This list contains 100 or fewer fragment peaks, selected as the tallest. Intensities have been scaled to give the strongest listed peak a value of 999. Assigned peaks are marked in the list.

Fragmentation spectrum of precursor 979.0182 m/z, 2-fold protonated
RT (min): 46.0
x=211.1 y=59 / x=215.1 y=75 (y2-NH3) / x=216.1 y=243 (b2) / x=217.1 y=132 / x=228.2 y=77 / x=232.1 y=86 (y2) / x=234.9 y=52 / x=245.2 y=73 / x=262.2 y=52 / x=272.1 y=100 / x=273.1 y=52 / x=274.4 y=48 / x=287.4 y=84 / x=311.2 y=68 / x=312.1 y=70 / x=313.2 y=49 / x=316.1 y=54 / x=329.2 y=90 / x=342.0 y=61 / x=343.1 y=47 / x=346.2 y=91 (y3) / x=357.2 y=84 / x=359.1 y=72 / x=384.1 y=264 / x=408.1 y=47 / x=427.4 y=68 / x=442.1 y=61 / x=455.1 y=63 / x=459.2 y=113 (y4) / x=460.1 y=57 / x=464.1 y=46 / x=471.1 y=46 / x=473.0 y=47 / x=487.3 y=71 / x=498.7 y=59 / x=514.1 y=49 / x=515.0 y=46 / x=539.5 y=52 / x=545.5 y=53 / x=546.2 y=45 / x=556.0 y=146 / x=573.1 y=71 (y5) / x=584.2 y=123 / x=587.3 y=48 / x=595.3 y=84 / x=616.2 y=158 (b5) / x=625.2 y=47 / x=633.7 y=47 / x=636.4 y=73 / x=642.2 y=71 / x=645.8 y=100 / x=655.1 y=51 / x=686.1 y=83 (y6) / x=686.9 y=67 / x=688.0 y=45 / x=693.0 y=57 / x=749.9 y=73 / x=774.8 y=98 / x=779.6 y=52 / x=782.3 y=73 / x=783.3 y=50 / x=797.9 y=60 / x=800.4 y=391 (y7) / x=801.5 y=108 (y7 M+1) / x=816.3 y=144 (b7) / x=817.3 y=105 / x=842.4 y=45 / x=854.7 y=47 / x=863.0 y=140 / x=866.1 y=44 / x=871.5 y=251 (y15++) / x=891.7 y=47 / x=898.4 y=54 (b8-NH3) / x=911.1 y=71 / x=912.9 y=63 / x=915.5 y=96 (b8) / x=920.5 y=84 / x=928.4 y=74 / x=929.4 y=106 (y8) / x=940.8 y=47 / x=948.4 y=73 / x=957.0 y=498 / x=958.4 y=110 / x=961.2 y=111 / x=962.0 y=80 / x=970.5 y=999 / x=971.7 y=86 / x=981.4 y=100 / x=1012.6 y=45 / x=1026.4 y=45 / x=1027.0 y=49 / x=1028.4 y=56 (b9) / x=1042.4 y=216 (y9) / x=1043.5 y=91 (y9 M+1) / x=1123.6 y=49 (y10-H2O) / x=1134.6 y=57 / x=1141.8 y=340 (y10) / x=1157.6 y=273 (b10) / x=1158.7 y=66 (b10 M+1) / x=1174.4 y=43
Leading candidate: TNPFRAEVLENLNLNGR
How sure: 99%
Other possibilities: n/a
PTMs: none
Mass error: +2.1 ppm
Intensity explained: 32%
Bonds covered: 11 of 16
From protein: Sulfite reductase [NADPH] flavoprotein alpha-component (cysJ, O32214)
Neutral mass: 1956.022 Da
Residues whose order the peaks leave open: T1-N2, P3-R5, A6-E7, G16-R17

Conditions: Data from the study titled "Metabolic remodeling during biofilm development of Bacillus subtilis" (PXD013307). Taxonomy: Bacillus subtilis subsp. subtilis NCIB 3610 = ATCC 6051 = DSM 10. Protease used: trypsin. Method used for fragmentation: HCD. MS2 resolution: low (0.5 m/z tolerance).